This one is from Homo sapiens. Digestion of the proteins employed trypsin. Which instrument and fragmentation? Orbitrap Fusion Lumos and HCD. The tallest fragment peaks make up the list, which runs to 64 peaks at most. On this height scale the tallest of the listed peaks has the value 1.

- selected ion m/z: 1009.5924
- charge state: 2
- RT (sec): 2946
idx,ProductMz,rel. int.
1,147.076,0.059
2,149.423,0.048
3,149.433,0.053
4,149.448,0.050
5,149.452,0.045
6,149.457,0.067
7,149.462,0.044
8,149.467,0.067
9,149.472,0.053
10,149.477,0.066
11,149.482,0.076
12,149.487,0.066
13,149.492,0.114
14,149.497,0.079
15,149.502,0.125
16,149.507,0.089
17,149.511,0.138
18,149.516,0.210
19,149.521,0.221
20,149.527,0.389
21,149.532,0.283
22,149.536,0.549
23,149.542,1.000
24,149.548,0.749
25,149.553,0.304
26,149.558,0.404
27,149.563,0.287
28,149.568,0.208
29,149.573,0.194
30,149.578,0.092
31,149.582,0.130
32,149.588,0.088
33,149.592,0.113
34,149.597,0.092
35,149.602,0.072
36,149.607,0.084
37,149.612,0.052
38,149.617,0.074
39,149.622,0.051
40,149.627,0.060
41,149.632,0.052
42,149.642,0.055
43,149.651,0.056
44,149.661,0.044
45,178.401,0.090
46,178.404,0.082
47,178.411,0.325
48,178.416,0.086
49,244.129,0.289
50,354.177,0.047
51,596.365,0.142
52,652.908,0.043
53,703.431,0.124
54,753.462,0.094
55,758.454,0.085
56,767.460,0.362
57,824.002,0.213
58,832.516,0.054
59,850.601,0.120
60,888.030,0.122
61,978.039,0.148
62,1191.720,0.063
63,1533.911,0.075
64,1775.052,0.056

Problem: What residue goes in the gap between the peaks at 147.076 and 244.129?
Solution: The gap comes to 97.053. The residue that fits is proline (P), residue mass 97.053.

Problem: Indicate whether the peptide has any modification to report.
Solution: Yes. Modification list: a TMTpro tag on the N-terminus and a TMTpro tag on K2.

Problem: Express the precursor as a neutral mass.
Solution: (m/z − 1.00728) × 2 = 2017.170 Da.

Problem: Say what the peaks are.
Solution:
147.076: y1
244.129: y2
850.601: b2
1191.720: b5
652.908: b6(2+)
703.431: b7(2+)
1533.911: b8
767.460: b8(2+)
824.002: b9(2+)
1775.052: b10
888.030: b10(2+)
354.177: y3-18
758.454: b8-18(2+)

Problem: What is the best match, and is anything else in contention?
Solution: [TMTpro]-LK[TMTpro]PEDITQIQPQ
Estimated probability: 0.99
Competing matches: none close

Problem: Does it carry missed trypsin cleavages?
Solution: No missed sites.

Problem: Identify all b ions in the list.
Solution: b2, b5, b6, b7, b8, b9 and b10.

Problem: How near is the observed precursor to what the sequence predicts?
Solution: Calculated m/z 1009.5925 implies an error of -0.1 ppm.